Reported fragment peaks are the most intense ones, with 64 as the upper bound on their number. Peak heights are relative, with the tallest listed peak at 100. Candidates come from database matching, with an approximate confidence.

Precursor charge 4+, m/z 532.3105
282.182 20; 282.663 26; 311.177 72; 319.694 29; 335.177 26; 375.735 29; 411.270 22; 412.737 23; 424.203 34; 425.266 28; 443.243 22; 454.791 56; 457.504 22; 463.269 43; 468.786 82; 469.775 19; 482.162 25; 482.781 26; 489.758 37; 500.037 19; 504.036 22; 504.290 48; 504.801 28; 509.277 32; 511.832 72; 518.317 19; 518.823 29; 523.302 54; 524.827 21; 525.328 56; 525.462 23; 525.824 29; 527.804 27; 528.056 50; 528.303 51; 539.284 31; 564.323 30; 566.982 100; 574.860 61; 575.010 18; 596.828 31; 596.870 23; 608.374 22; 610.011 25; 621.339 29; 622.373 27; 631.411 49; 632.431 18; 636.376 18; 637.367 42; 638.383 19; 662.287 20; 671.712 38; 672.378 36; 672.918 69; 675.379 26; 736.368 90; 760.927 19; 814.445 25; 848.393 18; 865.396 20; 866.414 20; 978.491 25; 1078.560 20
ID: LSVKAKTAHIVLEDGTKMKG
ID confidence: very strong
PTMs: none; Chemical formula: C93H164N26O28S; Monoisotopic mass: 2125.1929 Da; Precursor mass error: +9.4 ppm; Share of listed intensity explained: 52%; Taxon: Mus musculus
Peak assignments: 282.182 [b3-H2O] | 282.663 [y5²⁺] | 311.177 [y6²⁺] | 335.177 [y3] | 424.203 [y8-H2O²⁺] | 443.243 [y12³⁺] | 463.269 [y4] | 468.786 [b9²⁺] | 489.758 [y9²⁺] | 504.036 [y19⁴⁺] | 504.290 [y19⁴⁺ isotope] | 525.328 [b10²⁺] | 527.804 [prec-H2O⁴⁺] | 528.056 [prec-NH3⁴⁺] | 528.303 [prec-NH3⁴⁺ isotope] | 539.284 [y10²⁺] | 564.323 [y5] | 566.982 [y16³⁺] | 574.860 [b11²⁺] | 621.339 [y6] | 631.411 [b12²⁺] | 671.712 [y19³⁺] | 736.368 [y7] | 814.445 [y15²⁺] | 848.393 [y8-NH3] | 865.396 [y8] | 978.491 [y9]

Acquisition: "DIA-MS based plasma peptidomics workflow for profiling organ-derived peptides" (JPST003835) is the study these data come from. Species: Mus musculus. Endogenous peptide extraction from mouse plasma (6 µL equivalent) and organs (400 µg equivalent); timsTOF HT LC-MS with DDA and DIA acquisition; some liver DDA runs compare precursor charge ranges 1-5 and 2-5. Sample details: material: liver; extract: endogenous peptide extract. No protease step here; the peptides were measured undigested. Mass spectrometer used: timsTOF HT.